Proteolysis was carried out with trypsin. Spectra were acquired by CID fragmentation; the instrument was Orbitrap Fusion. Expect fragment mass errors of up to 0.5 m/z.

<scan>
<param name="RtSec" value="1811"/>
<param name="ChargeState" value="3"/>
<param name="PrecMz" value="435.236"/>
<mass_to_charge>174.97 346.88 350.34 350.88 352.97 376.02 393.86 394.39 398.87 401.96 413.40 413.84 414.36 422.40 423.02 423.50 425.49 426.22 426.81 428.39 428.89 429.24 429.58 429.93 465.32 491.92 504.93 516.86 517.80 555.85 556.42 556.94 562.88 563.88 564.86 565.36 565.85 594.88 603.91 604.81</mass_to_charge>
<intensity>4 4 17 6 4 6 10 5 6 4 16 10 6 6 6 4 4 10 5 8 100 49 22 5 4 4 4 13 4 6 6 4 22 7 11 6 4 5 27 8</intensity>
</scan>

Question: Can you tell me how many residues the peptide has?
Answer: Peptide length = 10 residues.

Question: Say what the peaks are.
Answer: 346.88 y3; 350.34 b4^2; 393.86 b5^2; 413.40 b6-H2O^2; 428.89 p-H2O^3; 491.92 b2; 516.86 y5; 517.80 y5 isotope; 562.88 b3; 563.88 b3 isotope; 564.86 b9^2; 603.91 y6; 604.81 y6 isotope

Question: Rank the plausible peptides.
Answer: (+229.16)-YVAHSGIGDR - 0.95

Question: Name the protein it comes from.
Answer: Inter-alpha-trypsin inhibitor heavy chain H5 (ITIH5, Q86UX2), residues 387 to 396.

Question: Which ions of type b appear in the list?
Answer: b2, b3, b4, b5 and b9.

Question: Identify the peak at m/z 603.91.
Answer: The identity of the m/z 603.91 peak is y6: the last 6 residues (SGIGDR), charge 1+.

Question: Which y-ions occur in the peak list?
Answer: y3, y5 and y6.